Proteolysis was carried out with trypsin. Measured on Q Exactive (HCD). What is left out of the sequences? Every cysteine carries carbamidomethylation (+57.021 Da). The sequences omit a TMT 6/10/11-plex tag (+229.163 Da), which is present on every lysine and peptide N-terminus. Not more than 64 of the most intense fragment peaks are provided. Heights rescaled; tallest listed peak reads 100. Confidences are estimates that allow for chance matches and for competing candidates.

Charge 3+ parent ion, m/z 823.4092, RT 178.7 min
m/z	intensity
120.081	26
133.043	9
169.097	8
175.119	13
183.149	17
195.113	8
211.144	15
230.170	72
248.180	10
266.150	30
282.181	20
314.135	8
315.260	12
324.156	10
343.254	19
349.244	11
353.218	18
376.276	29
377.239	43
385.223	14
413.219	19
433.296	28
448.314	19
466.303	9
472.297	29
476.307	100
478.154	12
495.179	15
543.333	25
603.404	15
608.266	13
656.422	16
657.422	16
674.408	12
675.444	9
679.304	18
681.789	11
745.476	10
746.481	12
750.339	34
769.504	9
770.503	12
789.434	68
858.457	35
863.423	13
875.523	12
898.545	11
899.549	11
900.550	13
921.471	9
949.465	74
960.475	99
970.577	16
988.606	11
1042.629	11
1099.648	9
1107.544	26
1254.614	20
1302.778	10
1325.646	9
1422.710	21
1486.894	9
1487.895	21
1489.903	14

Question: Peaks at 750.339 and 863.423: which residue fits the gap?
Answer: Gap 113.084: leucine or isoleucine (L/I), residue mass 113.084.

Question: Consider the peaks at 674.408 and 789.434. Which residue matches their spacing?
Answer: The residue mass of aspartate (D) is 115.027, which matches the gap of 115.026.

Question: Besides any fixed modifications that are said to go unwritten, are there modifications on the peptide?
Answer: None to report.

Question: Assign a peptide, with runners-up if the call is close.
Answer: FVPTDCPPAFFPLAAICCR, secure

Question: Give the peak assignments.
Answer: b2 at 476.31, y8 at 960.48, b6 at 949.47, cleaved tag at 230.17, b5 at 789.43, b1 at 377.24, y6 at 750.34, int. PPA at 266.15, y9 at 1107.54, immonium F at 120.08, y12 at 1422.71, y10 at 1254.61, int. PLA at 282.18, int. PPAF at 413.22, a2 at 448.31, int. PLAA at 353.22, y5 at 679.30, int. PL-CO at 183.15, int. PL at 211.14, y3 at 495.18, y7 at 863.42, y4 at 608.27, y1 at 175.12, y3-NH3 at 478.15, b4 at 674.41, a1 at 349.24, a6 at 921.47, immonium C(cam) at 133.04, y11 at 1325.65, int. PLAAI at 466.30, int. PP at 195.11, int. PA at 169.10, int. PTD at 314.14

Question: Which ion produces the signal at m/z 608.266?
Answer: The ion y4 accounts for m/z 608.266: the last 4 residues (ICCR), charge 1+.

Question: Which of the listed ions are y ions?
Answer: y1, y3, y4, y5, y6, y7, y8, y9, y10, y11 and y12.

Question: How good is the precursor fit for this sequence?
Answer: Theory gives m/z 823.4091; the error is then +0.2 ppm.

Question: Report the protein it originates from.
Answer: LIM domain kinase 2 (LIMK2, P53671), residues 567 to 585.